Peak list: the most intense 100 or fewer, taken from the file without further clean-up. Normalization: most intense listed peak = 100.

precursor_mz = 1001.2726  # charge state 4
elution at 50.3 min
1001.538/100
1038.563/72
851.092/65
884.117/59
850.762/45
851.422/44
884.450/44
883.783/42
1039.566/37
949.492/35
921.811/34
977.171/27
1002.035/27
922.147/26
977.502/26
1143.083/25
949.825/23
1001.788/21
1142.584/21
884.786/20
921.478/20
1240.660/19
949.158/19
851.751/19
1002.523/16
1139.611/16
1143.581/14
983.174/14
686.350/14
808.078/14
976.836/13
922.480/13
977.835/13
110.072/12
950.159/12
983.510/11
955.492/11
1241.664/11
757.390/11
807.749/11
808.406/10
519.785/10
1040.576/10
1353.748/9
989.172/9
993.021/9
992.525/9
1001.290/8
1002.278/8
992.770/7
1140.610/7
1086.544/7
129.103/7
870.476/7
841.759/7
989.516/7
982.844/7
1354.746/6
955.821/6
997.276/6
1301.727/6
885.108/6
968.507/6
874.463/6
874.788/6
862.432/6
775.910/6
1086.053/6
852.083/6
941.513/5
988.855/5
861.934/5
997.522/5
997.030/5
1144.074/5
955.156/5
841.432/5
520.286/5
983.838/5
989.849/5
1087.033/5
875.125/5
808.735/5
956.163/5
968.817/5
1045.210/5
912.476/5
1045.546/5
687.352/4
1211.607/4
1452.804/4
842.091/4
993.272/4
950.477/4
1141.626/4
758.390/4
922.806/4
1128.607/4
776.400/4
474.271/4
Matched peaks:
474.271 → y4
686.350 → y6
757.390 → y7
870.476 → y8
1038.563 → y10
519.785 → y10++
1139.611 → y11
1240.660 → y12
1353.748 → y13
1452.804 → y14
775.910 → b13++
861.934 → b15++
1086.053 → b19++
1142.584 → b20++
807.749 → b21+++
850.762 → b22+++
883.783 → b23+++
921.478 → b24+++
955.156 → b25+++
988.855 → b26+++
997.030 → precursor-NH3++++
110.072 → imm H
520.286 → y10++ isotope
687.352 → y6 isotope
758.390 → y7 isotope
808.078 → b21+++ isotope
808.406 → b21+++ 2nd isotope
808.735 → b21+++ 3rd isotope
851.092 → b22+++ isotope
851.422 → b22+++ 2nd isotope
851.751 → b22+++ 3rd isotope
862.432 → b15++ isotope
884.117 → b23+++ isotope
884.450 → b23+++ 2nd isotope
884.786 → b23+++ 3rd isotope
921.811 → b24+++ isotope
922.147 → b24+++ 2nd isotope
922.480 → b24+++ 3rd isotope
955.492 → b25+++ isotope
955.821 → b25+++ 2nd isotope
956.163 → b25+++ 3rd isotope
997.276 → precursor-NH3++++ isotope
997.522 → precursor-NH3++++ 2nd isotope
1039.566 → y10 isotope
1040.576 → y10 2nd isotope
1140.610 → y11 isotope
1143.083 → b20++ isotope
1143.581 → b20++ 2nd isotope
1144.074 → b20++ 3rd isotope
1241.664 → y12 isotope
1354.746 → y13 isotope
Putative IDs:
1) TFTLSLREPSRFDGDMFGLLHEVLTTPALAPDEVAR: fairly high, 90%
Chemical formula: C179H281N47O55S | Calculated mass: 4001.0357 Da | Explained intensity: 61% | Bonds covered: 14 of 35 | Species: Nitratidesulfovibrio vulgaris | Precursor neutral mass: 4001.061 Da | Residues the ladder does not order: T1-D13, G14-D15, M16-L19, P27-A28, P31-D32, E33-R36

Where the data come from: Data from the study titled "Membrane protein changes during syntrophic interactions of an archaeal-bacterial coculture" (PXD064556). Species in the dataset: Nitratidesulfovibrio vulgaris str. Hildenborough and Methanococcus maripaludis S2. The sample: material: whole cells; medium: CCMA medium, anaerobic, 37 °C; time: stationary phase. The peptides result from digestion with trypsin. Precursors were fragmented using HCD; instrument: Orbitrap Exploris 480.